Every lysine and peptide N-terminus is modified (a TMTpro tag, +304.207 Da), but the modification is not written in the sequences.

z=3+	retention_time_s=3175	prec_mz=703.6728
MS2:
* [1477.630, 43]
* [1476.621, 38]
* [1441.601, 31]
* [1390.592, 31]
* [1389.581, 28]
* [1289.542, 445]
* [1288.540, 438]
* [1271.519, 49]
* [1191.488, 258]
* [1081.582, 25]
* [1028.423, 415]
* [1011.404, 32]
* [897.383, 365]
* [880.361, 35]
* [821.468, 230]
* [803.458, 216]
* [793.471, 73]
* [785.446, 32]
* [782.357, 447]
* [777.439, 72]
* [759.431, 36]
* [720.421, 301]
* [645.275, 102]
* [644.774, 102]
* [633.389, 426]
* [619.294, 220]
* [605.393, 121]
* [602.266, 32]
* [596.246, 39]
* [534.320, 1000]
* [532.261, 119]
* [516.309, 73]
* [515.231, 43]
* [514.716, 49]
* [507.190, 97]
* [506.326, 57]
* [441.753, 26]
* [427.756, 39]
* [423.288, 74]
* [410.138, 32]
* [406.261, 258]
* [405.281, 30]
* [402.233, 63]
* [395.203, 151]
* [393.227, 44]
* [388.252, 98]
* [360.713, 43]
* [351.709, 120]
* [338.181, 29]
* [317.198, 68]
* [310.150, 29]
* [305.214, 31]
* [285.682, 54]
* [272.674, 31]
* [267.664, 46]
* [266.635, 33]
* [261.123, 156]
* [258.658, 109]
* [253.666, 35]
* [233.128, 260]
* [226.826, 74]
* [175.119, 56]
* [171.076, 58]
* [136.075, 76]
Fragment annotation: {"y1": 175.119, "y2": 338.181, "y3": 395.203, "y4": 532.261, "y4++": 266.635, "y5": 619.294, "y5++": 310.150, "y6": 782.357, "y7": 897.383, "y8": 1028.423, "y8++": 514.716, "y9": 1191.488, "y9++": 596.246, "y10": 1288.540, "y10++": 644.774, "y11": 1389.581, "y12": 1476.621, "b1": 406.261, "b2": 534.320, "b3": 633.389, "b4": 720.421, "b5": 821.468, "b7": 1081.582, "y4-NH3": 515.231, "y5-NH3": 602.266, "y7-NH3": 880.361, "y8-NH3": 1011.404, "y10-NH3": 1271.519, "b2-H2O": 516.309, "b5-H2O": 803.458, "a2": 506.326, "a3": 605.393, "a5": 793.471, "int PY-CO": 233.128, "int PY": 261.123, "int YMD": 410.138, "int PYMD": 507.190, "Y immonium": 136.075, "intact tag": 305.214, "y10++ iso1": 645.275, "y10 iso1": 1289.542, "y11 iso1": 1390.592, "y12 iso1": 1477.630}
Top hit: TQVSTPYMDYSHGYR, probability 99%
Molecular formula: C87[13C]7H138N22[15N]2O29S | Theoretical neutral mass: 2107.9958 Da | Species: Bdellovibrio bacteriovorus | Precursor neutral mass: 2107.997 Da | Order not shown by the fragments: none

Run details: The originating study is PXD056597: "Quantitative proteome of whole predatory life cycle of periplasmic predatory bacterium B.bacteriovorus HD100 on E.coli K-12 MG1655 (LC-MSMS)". The sample under study is from Bdellovibrio bacteriovorus HD100. The sample: strain: HD100 and K-12 MG1655; material: cell pellet; genotype: wild type; medium: Ca/HEPES buffer. Protease for the digest: trypsin. What were the spectra measured on? Orbitrap Fusion Lumos.